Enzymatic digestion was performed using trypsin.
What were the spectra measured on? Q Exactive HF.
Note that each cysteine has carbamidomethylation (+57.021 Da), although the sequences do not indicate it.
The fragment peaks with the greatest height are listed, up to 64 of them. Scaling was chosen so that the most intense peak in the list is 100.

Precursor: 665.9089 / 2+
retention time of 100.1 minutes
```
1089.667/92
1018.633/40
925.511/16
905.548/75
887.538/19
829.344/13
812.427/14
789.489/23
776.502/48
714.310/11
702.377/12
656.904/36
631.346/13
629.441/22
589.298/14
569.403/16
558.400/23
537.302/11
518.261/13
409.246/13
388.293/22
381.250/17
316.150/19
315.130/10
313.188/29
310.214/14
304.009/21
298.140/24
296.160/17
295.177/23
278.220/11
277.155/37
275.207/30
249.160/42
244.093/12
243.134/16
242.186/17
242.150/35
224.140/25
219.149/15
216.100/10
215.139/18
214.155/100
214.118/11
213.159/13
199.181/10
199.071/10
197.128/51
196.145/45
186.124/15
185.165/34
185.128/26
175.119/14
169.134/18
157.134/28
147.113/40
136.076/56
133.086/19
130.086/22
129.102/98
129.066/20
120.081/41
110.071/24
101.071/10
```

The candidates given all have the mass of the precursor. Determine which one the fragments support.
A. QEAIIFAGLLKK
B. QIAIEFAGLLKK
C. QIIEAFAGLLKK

QIAIEFAGLLKK, option B.

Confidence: secure
Ion assignments: y_1 (147.113); y_2 (275.207); y_3 (388.293); y_5 (558.400); y_6 (629.441); y_7 (776.502); y_8 (905.548); y_9 (1018.633); y_10 (1089.667); b_2 (242.150); b_3 (313.188); b_6 (702.377); y_1-H2O (129.102); y_1-NH3 (130.086); y_8-H2O (887.538); b_2-H2O (224.140); b_3-H2O (295.177); b_3-NH3 (296.160); b_4-NH3 (409.246); b_5-H2O (537.302); b_8-H2O (812.427); b_9-H2O (925.511); a_1 (101.071); a_2 (214.155); prec-H2O++ (656.904); int AG (129.066); int IA-CO (157.134); int IA (185.128); int IE-CO (215.139); int LK (242.186); int IE (243.134); F immonium (120.081)